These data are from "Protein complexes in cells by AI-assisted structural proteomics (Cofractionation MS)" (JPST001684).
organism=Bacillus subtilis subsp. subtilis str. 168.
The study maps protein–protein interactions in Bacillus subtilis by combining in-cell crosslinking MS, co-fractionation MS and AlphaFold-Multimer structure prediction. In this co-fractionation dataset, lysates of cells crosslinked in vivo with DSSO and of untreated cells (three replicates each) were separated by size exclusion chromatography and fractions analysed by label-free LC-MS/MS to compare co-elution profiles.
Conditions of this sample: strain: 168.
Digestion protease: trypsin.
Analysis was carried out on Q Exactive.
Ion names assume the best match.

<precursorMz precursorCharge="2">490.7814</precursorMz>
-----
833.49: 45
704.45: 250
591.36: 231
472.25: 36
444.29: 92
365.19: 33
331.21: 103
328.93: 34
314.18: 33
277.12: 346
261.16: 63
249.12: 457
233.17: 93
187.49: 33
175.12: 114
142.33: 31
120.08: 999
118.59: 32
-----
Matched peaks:
y1 +R	175.12
y3 +VG	331.21
y4 +I	444.29
y5 +F	591.36
y6 +L	704.45
y7 +E	833.49
b2 +FE	277.12
y3-NH3	314.18
a2	249.12
internal LF-CO	233.17
internal LF	261.16
imm. F	120.08
Proposed sequence: FELFIVGR (0.99)
Calculated monoisotopic mass: 979.5491 Da | Matched intensity: 93% | Bond coverage: 6 of 7 | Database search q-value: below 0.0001 | Source protein: Lysine--tRNA ligase (lysS, P37477) | Protein positions: 409-416 | Taxon: Bacillus subtilis | Neutral mass: 979.548 Da | Residues the ladder does not order: V6-G7